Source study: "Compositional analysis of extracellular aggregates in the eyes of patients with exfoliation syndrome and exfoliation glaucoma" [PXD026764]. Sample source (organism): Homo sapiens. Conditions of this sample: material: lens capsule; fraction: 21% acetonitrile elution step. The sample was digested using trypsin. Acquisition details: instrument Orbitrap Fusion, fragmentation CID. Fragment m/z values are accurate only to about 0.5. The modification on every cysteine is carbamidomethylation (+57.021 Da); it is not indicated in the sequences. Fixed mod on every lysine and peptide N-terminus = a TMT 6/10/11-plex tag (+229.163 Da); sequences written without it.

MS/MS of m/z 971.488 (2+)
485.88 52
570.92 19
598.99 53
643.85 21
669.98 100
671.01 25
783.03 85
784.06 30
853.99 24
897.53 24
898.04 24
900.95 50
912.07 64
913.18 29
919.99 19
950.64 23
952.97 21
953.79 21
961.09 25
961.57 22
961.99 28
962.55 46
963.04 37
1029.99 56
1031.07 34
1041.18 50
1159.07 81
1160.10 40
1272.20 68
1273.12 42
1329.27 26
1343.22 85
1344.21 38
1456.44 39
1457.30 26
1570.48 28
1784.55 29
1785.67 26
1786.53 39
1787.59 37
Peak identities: y6 900.95 | y7 +E 1029.99 | y8 +E 1159.07 | y9 +I 1272.20 | y10 +A 1343.22 | y11 +L 1456.44 | b3 +GAQ 485.88 | b4 +L 598.99 | b5 +A 669.98 | b6 +I 783.03 | b7 +E 912.07 | b8 +E 1041.18 | b10 +CQ 1329.27 | a4 or y8-H2O^2 570.92 | p-H2O^2 962.55 | b5 13C 671.01 | b6 13C 784.06 | b7 13C 913.18 | y7 13C 1031.07 | y8 13C 1160.10 | y9 13C 1273.12 | y10 13C 1344.21 | y11 13C 1457.30
Ranking: {"GAQLAIEECQYQFR": "99%"}
Modifications: only the fixed ones | Molecular formula: C82[13C]4H133N22[15N]O26S | Cleavages seen: 7 of 13 | Protein: Protein Wnt-4 (WNT4, P56705) | Protein's organism: Homo sapiens